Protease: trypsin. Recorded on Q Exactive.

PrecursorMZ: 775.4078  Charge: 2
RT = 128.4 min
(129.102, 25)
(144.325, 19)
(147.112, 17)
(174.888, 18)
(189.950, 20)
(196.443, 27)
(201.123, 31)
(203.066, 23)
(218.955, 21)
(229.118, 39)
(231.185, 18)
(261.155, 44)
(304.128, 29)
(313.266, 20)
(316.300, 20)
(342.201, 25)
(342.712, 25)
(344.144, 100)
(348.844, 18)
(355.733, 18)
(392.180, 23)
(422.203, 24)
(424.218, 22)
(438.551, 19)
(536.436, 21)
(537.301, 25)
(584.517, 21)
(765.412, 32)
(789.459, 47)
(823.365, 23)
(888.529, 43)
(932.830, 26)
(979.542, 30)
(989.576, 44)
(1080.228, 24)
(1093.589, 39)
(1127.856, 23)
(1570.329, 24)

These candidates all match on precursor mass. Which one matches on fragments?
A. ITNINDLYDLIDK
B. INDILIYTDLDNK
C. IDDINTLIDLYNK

Answer: C
Matched b and y ions stand at 1 for A, 2 for B and 9 for C.

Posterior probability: 0.99
Peak identities: 129.102 = y1-H2O, 147.112 = y1, 201.123 = a2, 229.118 = b2, 261.155 = y2, 342.201 = LID internal, 344.144 = b3, 392.180 = DLY internal, 424.218 = y3, 537.301 = y4, 765.412 = y6, 979.542 = y8, 1093.589 = y9